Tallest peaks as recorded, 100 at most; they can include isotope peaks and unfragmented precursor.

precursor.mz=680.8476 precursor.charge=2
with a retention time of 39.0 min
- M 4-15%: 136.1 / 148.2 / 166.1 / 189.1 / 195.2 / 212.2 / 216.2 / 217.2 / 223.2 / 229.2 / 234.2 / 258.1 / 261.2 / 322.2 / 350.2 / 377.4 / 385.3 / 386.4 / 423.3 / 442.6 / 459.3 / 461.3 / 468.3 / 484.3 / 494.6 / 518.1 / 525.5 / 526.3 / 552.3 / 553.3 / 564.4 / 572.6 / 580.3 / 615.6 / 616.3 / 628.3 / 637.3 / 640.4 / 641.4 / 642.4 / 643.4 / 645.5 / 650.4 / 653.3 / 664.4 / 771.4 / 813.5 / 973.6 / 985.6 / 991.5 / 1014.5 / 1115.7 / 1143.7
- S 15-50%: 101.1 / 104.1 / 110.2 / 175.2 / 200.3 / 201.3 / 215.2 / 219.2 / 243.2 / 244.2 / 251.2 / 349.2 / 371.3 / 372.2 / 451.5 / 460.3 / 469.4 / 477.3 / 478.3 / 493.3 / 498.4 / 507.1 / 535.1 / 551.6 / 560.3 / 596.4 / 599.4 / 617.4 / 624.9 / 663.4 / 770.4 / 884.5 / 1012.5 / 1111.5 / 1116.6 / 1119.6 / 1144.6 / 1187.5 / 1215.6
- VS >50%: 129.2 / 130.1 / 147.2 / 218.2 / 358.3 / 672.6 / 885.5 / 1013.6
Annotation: 147.2 -> y1, 218.2 -> y2, 349.2 -> y3, 477.3 -> y4, 243.2 -> b2, 371.3 -> b3, 484.3 -> b4, 640.4 -> b5, 884.5 -> b7, 1012.5 -> b8, 1143.7 -> b9, 129.2 -> y1-H2O, 459.3 -> y4-H2O, 460.3 -> y4-NH3, 215.2 -> a2, 104.1 -> immonium M
Likeliest peptide: LEQLREDQMAK
Confidence: confident
Lower-ranked matches: none close
Mods: none
Theoretical neutral mass: 1359.6816 Da
Precursor error: -0.7 ppm
Share of listed intensity explained: 27%
Bonds covered: 8 of 10
Precursor neutral mass: 1359.681 Da
Order not fixed by the main ion series: L1-E2, E6-D7

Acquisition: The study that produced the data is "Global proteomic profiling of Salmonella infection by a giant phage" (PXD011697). Sample conditions: organism: Salmonella enterica serovar Typhimurium; material: cells; medium: M9CA medium with glucose. The protein sample was treated with trypsin for digestion. Measurements were performed with Orbitrap Fusion Lumos as the instrument. Fragment m/z values are accurate only to about 0.5.